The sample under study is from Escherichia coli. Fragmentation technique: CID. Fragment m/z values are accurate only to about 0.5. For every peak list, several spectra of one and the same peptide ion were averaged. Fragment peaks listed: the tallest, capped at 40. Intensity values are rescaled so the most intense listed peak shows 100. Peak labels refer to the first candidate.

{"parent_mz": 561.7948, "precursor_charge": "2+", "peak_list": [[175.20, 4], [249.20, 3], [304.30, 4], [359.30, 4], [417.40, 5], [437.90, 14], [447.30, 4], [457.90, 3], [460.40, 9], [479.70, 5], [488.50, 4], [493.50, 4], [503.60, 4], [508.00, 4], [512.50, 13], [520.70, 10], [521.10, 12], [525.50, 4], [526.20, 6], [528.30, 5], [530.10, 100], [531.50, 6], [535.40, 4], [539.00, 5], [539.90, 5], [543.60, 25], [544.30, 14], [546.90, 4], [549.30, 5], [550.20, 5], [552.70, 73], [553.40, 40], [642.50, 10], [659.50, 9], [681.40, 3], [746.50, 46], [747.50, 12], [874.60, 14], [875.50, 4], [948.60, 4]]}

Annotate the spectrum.
175.20 y1 +R, 304.30 y2 +E, 417.40 y3 +I, 659.50 y5 +EL, 746.50 y6 +S, 874.60 y7 +K, 437.90 y7^2, 488.50 y8^2 +T, 249.20 b2 +M(+15.99)T, 948.60 b8, 512.50 y4-H2O, 642.50 y5-NH3, 359.30 b3-H2O, 447.30 b4-NH3, 552.70 precursor-H2O^2, 747.50 y6 13C, 875.50 y7 13C

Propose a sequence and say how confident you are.
M(+15.99)TKSELIER
Confidence: 0.99